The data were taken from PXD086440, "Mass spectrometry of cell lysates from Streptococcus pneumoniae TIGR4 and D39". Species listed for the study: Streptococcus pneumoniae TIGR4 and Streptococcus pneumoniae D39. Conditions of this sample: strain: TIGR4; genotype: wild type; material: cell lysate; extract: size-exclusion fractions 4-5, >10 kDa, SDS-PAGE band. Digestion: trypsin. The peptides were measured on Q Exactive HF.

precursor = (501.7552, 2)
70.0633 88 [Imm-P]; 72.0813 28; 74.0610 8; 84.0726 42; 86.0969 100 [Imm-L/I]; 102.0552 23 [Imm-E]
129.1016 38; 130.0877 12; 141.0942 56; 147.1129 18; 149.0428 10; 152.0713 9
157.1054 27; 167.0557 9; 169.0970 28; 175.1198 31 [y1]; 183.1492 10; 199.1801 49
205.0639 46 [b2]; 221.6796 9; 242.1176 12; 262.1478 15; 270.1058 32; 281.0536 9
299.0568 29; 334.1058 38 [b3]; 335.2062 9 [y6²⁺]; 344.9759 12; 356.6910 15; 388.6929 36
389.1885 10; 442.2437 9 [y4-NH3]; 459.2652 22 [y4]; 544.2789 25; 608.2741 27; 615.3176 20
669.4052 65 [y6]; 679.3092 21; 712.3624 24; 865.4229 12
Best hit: M[Oxidation]GEPINGLR [99%]
Modified residues: oxidation on M1
Error: -0.6 ppm
Cleavages seen: 4 of 8
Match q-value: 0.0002
Observed mass: 1001.496 Da
Residues whose order the peaks leave open: M1-G2, P4-I5, N6-L8